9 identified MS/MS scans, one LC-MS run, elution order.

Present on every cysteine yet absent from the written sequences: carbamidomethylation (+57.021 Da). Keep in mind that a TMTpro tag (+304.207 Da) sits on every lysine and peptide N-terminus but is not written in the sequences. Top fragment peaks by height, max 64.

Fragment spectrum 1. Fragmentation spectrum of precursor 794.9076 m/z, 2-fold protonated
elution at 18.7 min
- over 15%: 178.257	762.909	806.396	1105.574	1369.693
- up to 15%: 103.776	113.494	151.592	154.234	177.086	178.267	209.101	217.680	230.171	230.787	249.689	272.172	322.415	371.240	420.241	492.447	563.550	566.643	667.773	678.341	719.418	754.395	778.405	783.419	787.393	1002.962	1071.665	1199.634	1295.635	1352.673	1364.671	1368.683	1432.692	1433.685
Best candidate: DSGNQPPAM[Oxidation]VPR
ID confidence: fairly high, 90%
Modified residues: oxidation on M9 | Molecular formula: C60[13C]7H110N18[15N]2O22S | Precursor error: +0.4 ppm | Source protein: Glutathione S-transferase kappa 1 (Gstk1, Q9DCM2)
Marked peaks:
m/z 272.172: y_2
m/z 371.240: y_3
m/z 420.241: b_1
m/z 678.341: b_4
m/z 719.418: y_7-64
m/z 762.909: precursor-64^2
m/z 778.405: a_5
m/z 783.419: y_7
m/z 806.396: b_5
m/z 1105.574: y_11-64

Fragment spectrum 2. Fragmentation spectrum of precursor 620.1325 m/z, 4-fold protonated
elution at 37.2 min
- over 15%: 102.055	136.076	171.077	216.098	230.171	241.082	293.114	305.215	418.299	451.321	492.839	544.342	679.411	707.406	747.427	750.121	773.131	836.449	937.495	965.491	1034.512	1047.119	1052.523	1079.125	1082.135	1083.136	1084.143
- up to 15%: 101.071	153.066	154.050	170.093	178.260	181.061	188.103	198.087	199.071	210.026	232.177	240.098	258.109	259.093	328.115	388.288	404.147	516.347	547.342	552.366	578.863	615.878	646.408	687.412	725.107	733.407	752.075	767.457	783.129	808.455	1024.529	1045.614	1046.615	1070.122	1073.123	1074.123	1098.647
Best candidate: LEVENKGDKTK
ID confidence: fairly high, 90%
Modified residues: only the fixed ones | Molecular formula: C85[13C]28H193N19[15N]8O32 | Precursor error: +0.1 ppm | Source protein: Myomesin-1 (Myom1, Q62234)
Marked peaks:
m/z 102.055: immonium E
m/z 305.215: intact tag
m/z 418.299: b_1
m/z 451.321: y_1
m/z 492.839: y_3^2
m/z 547.342: b_2
m/z 552.366: y_2
m/z 578.863: y_5^2
m/z 615.878: precursor-17^4
m/z 646.408: b_3
m/z 687.412: y_10^3
m/z 747.427: b_8^2

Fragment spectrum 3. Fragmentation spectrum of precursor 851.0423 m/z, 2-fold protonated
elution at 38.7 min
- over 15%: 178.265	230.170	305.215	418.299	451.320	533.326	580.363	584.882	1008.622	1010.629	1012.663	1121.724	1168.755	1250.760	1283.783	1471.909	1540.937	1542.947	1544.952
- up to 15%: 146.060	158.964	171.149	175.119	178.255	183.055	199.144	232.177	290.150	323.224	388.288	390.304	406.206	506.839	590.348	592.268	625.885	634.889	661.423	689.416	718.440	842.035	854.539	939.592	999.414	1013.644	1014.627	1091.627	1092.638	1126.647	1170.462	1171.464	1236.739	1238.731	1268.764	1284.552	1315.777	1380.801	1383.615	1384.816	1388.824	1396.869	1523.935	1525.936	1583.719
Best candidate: LDGVKEK
ID confidence: high, 98%
Modified residues: only the fixed ones | Molecular formula: C58[13C]21H136N12[15N]6O21 | Precursor error: +2.7 ppm | Source protein: Albumin (Alb, P07724)
Marked peaks:
m/z 305.215: intact tag
m/z 390.304: a_1
m/z 418.299: b_1
m/z 451.320: y_1
m/z 533.326: b_2
m/z 580.363: y_2
m/z 584.882: y_5^2
m/z 590.348: b_3
m/z 625.885: b_6^2
m/z 661.423: a_4
m/z 689.416: b_4
m/z 718.440: int(GVKE)
m/z 842.035: precursor-18^2
m/z 1012.663: y_3
m/z 1121.724: b_5
m/z 1168.755: y_5
m/z 1250.760: b_6
m/z 1283.783: y_6

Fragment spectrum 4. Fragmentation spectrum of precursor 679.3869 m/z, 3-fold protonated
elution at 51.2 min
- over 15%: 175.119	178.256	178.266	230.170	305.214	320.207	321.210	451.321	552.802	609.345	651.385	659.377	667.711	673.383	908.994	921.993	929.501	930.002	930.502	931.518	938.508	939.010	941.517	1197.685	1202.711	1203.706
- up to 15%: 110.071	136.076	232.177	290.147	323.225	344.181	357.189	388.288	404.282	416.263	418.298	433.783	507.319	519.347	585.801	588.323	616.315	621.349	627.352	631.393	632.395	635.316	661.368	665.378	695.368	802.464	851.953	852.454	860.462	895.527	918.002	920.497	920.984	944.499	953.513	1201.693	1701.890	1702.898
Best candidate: KEFTLEFSRDR
ID confidence: fairly high, 90%
Modified residues: only the fixed ones | Molecular formula: C79[13C]14H148N20[15N]4O26 | Precursor error: +2.0 ppm
Marked peaks:
m/z 175.119: y_1
m/z 290.147: y_2
m/z 305.214: intact tag
m/z 433.783: b_2^2
m/z 507.319: b_3^2
m/z 585.801: y_9^2
m/z 673.383: precursor-18^3
m/z 931.518: b_10^2

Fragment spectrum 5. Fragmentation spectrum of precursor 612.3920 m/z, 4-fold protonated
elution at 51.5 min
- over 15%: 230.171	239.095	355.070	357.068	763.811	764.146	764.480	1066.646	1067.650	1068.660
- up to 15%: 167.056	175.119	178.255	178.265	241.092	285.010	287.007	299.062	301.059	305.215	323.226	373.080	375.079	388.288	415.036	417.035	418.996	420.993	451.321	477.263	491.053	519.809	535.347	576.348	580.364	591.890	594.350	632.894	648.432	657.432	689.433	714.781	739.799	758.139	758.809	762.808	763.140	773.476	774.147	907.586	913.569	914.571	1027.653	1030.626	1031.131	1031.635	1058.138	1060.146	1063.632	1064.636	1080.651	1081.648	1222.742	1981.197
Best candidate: GDKELLIGKEK
ID confidence: fairly high, 90%
Modified residues: only the fixed ones | Molecular formula: C86[13C]28H196N18[15N]8O30 | Precursor error: +3.1 ppm
Marked peaks:
m/z 305.215: intact tag
m/z 451.321: y_1
m/z 477.263: b_2
m/z 519.809: b_4^2
m/z 535.347: y_4^2
m/z 576.348: b_5^2
m/z 580.364: y_2
m/z 591.890: y_5^2
m/z 632.894: b_6^2
m/z 648.432: y_6^2
m/z 657.432: y_9^3
m/z 689.433: b_7^2

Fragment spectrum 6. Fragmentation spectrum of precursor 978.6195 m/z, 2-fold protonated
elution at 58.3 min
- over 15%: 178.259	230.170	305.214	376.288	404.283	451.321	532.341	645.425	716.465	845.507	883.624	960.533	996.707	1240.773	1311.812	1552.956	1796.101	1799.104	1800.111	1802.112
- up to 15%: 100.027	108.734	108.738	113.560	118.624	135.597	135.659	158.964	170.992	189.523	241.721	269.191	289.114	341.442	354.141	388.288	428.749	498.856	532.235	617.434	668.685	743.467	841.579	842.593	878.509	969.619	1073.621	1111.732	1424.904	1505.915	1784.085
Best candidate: VQLAEDLKK
ID confidence: high, 99%
Modified residues: only the fixed ones | Molecular formula: C70[13C]21H157N15[15N]6O24 | Precursor error: +0.4 ppm
Marked peaks:
m/z 305.214: intact tag
m/z 376.288: a_1
m/z 404.283: b_1
m/z 451.321: y_1
m/z 532.341: b_2
m/z 617.434: a_3
m/z 645.425: b_3
m/z 716.465: b_4
m/z 845.507: b_5
m/z 883.624: y_2
m/z 960.533: b_6
m/z 969.619: precursor-18^2
m/z 996.707: y_3
m/z 1073.621: b_7
m/z 1111.732: y_4
m/z 1240.773: y_5
m/z 1311.812: y_6
m/z 1424.904: y_7
m/z 1505.915: b_8
m/z 1552.956: y_8

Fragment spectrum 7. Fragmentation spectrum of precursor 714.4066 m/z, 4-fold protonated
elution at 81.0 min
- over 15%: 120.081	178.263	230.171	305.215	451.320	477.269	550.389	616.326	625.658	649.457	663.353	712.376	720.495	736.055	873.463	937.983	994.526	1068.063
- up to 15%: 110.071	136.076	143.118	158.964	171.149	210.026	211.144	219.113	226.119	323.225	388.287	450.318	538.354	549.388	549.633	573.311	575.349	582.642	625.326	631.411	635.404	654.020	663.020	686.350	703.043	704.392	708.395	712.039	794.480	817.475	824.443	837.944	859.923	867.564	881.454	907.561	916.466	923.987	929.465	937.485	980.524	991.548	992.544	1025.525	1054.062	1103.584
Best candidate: EREKYDNMAELFAVVK
ID confidence: high, 99%
Modified residues: only the fixed ones | Molecular formula: C110[13C]21H211N25[15N]6O36S | Precursor error: +3.2 ppm | Source protein: Vacuolar protein sorting-associated protein 28 homolog (Vps28, Q9D1C8)
Marked peaks:
m/z 120.081: immonium F
m/z 136.076: immonium Y
m/z 219.113: int(FA)
m/z 305.215: intact tag
m/z 451.320: y_1
m/z 477.269: b_6^3
m/z 550.389: y_2
m/z 582.642: b_9^3
m/z 625.658: b_10^3
m/z 649.457: y_3
m/z 663.353: b_11^3
m/z 712.376: b_12^3
m/z 720.495: y_4
m/z 736.055: b_13^3
m/z 837.944: b_8^2
m/z 867.564: y_5
m/z 873.463: b_9^2
m/z 929.465: b_10-17^2
m/z 937.983: b_10^2
m/z 994.526: b_11^2
m/z 1068.063: b_12^2
m/z 1103.584: b_13^2

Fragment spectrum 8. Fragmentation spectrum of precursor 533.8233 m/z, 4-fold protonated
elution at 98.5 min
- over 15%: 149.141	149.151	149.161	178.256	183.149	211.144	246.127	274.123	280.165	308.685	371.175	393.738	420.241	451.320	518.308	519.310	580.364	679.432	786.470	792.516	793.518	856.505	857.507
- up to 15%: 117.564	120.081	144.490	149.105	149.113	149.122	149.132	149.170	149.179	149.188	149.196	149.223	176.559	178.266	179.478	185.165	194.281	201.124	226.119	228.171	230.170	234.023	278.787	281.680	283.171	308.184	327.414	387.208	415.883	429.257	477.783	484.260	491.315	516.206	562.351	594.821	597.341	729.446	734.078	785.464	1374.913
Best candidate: DVPLGAPLCIIVEK
ID confidence: high, 99%
Modified residues: only the fixed ones | Molecular formula: C85[13C]14H168N18[15N]4O26S | Precursor error: +3.2 ppm | Source protein: Dihydrolipoyllysine-residue acetyltransferase component of pyruvate dehydrogenase complex, mitochondrial (Dlat, Q8BMF4)
Marked peaks:
m/z 183.149: int(PL-28)
m/z 211.144: int(PL)
m/z 226.119: int(GAP)
m/z 246.127: int(LC-28)
m/z 274.123: int(LC)
m/z 281.680: y_2-18^2
m/z 371.175: int(PLC)
m/z 387.208: int(LCI)
m/z 420.241: b_1
m/z 451.320: y_1
m/z 484.260: int(PLCI)
m/z 491.315: a_2
m/z 519.310: b_2
m/z 562.351: y_2-18
m/z 580.364: y_2
m/z 597.341: int(PLCII)
m/z 679.432: y_3
m/z 729.446: b_4
m/z 786.470: b_5
m/z 792.516: y_4
m/z 857.507: b_6

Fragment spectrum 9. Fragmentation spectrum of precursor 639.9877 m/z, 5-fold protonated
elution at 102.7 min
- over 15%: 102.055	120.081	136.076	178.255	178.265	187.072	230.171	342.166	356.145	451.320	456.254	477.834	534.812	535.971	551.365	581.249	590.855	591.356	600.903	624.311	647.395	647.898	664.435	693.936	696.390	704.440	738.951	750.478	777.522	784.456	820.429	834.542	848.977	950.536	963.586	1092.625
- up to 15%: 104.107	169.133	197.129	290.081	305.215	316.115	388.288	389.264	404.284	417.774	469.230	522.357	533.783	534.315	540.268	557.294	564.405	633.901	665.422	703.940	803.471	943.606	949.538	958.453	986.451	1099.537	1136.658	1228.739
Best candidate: TKDDIIICEIGEVFKAK
ID confidence: fairly high, 90%
Modified residues: only the fixed ones | Molecular formula: C120[13C]28H247N25[15N]8O40S | Precursor error: +9.1 ppm | Source protein: Sorting and assembly machinery component 50 homolog (Samm50, Q8BGH2)
Marked peaks:
m/z 102.055: immonium E
m/z 120.081: immonium F
m/z 305.215: intact tag
m/z 451.320: y_1
m/z 477.834: y_3^2
m/z 522.357: y_2
m/z 534.812: b_4^2
m/z 551.365: y_4^2
m/z 591.356: b_5^2
m/z 600.903: y_5^2
m/z 647.898: b_6^2
m/z 665.422: y_6^2
m/z 693.936: y_7^2
m/z 704.440: b_7^2
m/z 750.478: y_8^2
m/z 784.456: b_8^2
m/z 848.977: b_9^2

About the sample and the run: The sample originates from Mus musculus. The sample: material: heart. Digestion enzyme: trypsin. Spectra were recorded on Orbitrap Fusion Lumos using HCD fragmentation.